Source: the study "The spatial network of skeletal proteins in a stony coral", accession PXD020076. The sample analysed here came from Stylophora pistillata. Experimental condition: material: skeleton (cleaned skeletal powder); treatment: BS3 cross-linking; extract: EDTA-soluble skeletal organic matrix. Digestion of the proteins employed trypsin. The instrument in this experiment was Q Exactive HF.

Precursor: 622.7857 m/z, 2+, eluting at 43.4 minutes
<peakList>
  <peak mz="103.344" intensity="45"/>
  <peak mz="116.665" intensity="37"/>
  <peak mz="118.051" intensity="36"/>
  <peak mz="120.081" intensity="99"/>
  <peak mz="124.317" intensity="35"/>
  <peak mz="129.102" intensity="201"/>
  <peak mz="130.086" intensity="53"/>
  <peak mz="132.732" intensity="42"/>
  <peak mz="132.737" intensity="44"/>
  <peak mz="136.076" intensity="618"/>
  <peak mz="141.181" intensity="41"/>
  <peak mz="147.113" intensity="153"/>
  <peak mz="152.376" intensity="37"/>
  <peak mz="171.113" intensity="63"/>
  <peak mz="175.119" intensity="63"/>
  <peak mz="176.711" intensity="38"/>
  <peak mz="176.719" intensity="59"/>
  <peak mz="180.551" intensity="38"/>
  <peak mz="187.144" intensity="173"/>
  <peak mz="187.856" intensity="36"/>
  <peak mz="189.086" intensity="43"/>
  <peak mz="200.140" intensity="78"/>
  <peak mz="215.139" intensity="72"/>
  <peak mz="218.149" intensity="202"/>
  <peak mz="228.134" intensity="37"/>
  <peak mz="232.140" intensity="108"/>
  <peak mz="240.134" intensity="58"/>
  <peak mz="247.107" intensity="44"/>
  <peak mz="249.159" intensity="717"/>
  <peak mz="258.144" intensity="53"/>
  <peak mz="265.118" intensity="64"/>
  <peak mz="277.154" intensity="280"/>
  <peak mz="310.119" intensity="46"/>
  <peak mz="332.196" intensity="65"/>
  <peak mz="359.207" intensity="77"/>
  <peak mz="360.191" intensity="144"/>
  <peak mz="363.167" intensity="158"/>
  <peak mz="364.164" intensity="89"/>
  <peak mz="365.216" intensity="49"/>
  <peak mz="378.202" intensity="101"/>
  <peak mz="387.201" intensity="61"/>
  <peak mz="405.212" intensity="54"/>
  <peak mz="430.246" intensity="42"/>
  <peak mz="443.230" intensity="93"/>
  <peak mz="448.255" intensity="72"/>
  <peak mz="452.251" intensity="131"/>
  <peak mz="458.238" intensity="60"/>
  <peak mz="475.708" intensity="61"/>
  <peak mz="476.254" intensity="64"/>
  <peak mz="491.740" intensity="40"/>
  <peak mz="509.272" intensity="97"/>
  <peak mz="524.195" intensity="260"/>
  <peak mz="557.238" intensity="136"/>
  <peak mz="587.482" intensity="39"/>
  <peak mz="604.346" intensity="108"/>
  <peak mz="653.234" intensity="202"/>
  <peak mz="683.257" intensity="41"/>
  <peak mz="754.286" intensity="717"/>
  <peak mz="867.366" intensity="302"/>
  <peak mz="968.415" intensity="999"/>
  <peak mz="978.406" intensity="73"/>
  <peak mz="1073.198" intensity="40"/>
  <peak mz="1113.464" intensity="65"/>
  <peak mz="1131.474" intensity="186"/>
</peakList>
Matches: {"IYTITEC(+57.02)GC(+57.02)K": "very high"}
Mods: carbamidomethylation on C7 and carbamidomethylation on C9; Formula: C52H85N13O18S2; Theoretical neutral mass: 1243.5577 Da; Intensity explained: 68%; Protein match: Uncharacterized protein (AWC38_SpisGene15195, A0A2B4RVX1); Observed mass: 1243.557 Da
Explained peaks: {"y1-18": 129.102, "y1-17": 130.086, "Imm-Y": 136.076, "y1": 147.113, "internal-TI-28": 187.144, "internal-TI": 215.139, "internal-YT-18": 247.107, "a2": 249.159, "internal-YT": 265.118, "b2": 277.154, "b3-18": 360.191, "y3": 364.164, "b3": 378.202, "y8-18^2": 475.708, "y4": 524.195, "y9-18^2": 557.238, "y5": 653.234, "y6": 754.286, "y7": 867.366, "y8": 968.415, "y9-18": 1113.464, "y9": 1131.474}